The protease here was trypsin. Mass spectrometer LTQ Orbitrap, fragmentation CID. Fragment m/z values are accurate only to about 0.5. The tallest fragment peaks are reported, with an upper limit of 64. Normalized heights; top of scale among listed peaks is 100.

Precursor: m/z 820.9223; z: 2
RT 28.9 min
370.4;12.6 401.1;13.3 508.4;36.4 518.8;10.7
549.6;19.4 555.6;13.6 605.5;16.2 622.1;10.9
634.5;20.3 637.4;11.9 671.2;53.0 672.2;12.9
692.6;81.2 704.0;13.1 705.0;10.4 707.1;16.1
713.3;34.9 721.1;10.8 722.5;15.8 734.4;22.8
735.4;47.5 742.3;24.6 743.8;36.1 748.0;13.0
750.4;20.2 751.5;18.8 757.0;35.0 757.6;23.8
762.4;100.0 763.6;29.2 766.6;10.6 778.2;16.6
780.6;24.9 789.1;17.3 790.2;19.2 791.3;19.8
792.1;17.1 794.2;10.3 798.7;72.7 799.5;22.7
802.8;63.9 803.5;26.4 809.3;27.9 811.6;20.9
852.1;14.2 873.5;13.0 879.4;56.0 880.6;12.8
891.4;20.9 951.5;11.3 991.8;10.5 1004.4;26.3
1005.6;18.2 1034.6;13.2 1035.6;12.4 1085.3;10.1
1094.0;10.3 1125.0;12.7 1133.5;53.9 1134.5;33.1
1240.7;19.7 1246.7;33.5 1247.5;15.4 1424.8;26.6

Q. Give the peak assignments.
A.
* 401.1 = y3 +PER
* 762.4 = y6 +PTY
* 891.4 = y7 +E
* 1004.4 = y8 +L
* 1133.5 = y9 +E
* 1246.7 = y10 +I
* 692.6 = y11²⁺ +H
* 508.4 = b5
* 637.4 = b6 +E
* 750.4 = b7 +L
* 879.4 = b8 +E
* 1240.7 = b11 +PTY
* 873.5 = y7-H2O
* 763.6 = y6 isotope
* 1005.6 = y8 isotope
* 1134.5 = y9 isotope
* 1247.5 = y10 isotope

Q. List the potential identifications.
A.
1. TGVHIELEPTYPER, 99%

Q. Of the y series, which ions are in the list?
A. y3, y6, y7, y8, y9, y10 and y11.